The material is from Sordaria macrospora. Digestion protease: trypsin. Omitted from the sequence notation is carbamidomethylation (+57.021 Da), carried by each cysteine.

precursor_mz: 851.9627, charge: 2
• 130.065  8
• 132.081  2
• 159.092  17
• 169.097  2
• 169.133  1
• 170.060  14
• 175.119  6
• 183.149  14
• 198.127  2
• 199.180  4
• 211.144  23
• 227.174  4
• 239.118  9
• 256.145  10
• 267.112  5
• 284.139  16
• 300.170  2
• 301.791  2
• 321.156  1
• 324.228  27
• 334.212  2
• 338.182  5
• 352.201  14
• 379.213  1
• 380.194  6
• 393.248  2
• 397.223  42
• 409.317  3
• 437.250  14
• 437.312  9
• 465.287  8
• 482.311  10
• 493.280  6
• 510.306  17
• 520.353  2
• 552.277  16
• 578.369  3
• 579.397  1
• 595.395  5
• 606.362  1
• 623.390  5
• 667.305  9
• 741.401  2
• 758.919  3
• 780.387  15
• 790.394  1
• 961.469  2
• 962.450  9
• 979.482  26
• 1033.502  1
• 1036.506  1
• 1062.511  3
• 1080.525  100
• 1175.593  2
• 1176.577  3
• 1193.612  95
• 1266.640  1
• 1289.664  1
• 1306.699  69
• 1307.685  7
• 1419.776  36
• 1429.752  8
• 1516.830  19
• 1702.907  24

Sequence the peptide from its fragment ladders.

The precursor at m/z 851.9627 with charge 2+ has a neutral mass of 1701.911 Da.

For the y series, read from the C-terminus and start from water plus a proton (19.018):
y1 175.119: +156.101 = R
y2 338.182: +163.063 = Y
y3 437.250: +99.068 = V
y4 552.277: +115.027 = D
y5 667.305: +115.028 = D
y6 780.387: +113.082 = L/I
y8 979.482: +199.095 = a gap that may be A + Q (this step gives no order)
y9 1080.525: +101.043 = T
y10 1193.612: +113.087 = L/I
y11 1306.699: +113.087 = L/I
y12 1419.776: +113.077 = L/I
y13 1516.830: +97.054 = P
Step from the final y ion to the whole peptide (MH+): 186.09 = W

The b series is read from the N-terminus and starts from a proton (1.007):
b2 284.139: +283.132 = a gap that may be P + W (this step gives no order)
b3 397.223: +113.084 = L/I
b4 510.306: +113.083 = L/I
b5 623.390: +113.084 = L/I

Reading, N- to C-terminus: WPLLLT<gap 199.095>LDDVYR (unresolved stretches are given as masses). I and L are not distinguished.

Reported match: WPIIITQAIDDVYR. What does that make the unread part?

199.095 = QA (calculated 199.096)
The whole peptide comes to 1701.909 Da, against 1701.911 measured.

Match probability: 99%
Explained peaks: 175.12 (y1+); 338.18 (y2+); 437.25 (y3+); 552.28 (y4+); 667.31 (y5+); 780.39 (y6+); 979.48 (y8+); 1080.53 (y9+); 1193.61 (y10+); 1306.70 (y11+); 1419.78 (y12+); 1516.83 (y13+); 758.92 (y13++); 284.14 (b2+); 397.22 (b3+); 510.31 (b4+); 623.39 (b5+); 321.16 (y2-NH3+); 961.47 (y8-H2O+); 962.45 (y8-NH3+); 1062.51 (y9-H2O+); 1175.59 (y10-H2O+); 1176.58 (y10-NH3+); 1289.66 (y11-NH3+); 379.21 (b3-H2O+); 256.15 (a2+); 482.31 (a4+); 595.40 (a5+); 1702.91 (p+); 183.15 (int. PI-CO); 199.18 (int. II-CO); 211.14 (int. PI); 227.17 (int. II); 324.23 (int. PII); 437.31 (int. PIII); 159.09 (immonium W)